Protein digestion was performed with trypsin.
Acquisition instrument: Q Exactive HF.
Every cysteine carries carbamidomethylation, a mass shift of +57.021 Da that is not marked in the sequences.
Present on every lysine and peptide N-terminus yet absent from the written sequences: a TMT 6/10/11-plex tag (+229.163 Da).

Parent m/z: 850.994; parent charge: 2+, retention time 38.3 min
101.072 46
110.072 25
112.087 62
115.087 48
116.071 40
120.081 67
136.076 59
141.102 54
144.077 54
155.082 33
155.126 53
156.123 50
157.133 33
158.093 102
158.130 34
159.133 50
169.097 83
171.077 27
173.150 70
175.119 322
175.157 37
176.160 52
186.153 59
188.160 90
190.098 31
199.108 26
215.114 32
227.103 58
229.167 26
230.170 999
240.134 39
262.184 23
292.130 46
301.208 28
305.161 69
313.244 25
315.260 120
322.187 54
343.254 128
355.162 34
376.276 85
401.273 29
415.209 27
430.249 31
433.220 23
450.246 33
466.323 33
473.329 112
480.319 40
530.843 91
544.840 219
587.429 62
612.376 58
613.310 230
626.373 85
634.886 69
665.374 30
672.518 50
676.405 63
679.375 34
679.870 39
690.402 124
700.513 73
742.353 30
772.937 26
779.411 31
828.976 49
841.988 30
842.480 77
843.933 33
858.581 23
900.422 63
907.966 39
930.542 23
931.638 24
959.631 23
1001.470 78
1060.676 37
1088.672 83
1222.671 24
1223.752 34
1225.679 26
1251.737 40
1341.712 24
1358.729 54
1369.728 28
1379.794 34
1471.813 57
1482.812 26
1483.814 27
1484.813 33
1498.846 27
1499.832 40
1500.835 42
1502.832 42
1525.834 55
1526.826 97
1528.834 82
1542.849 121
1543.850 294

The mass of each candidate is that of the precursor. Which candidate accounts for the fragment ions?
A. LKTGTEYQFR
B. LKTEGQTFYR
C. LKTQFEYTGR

Choice A (LKTGTEYQFR). Number of matched b and y ions: 20 for A, 7 for B and 7 for C.

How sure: very strong
Peak annotations:
ion	m/z
y1	175.119
y2	322.187
y3	450.246
y4	613.310
y5	742.353
y7	900.422
y8	1001.470
y9	1358.729
y9++	679.870
b1	343.254
b2	700.513
b4	858.581
b5	959.631
b5++	480.319
b6	1088.672
b6++	544.840
b7	1251.737
b7++	626.373
b8	1379.794
b8++	690.402
y1-NH3	158.093
y2-NH3	305.161
y3-NH3	433.220
y9-NH3	1341.712
a1	315.260
a2	672.518
a5	931.638
a6	1060.676
p-H2O++	841.988
p-NH3++	842.480
imm(Q)	101.072
imm(R-NH3)	112.087
imm(F)	120.081
imm(Y)	136.076
intact tag	230.170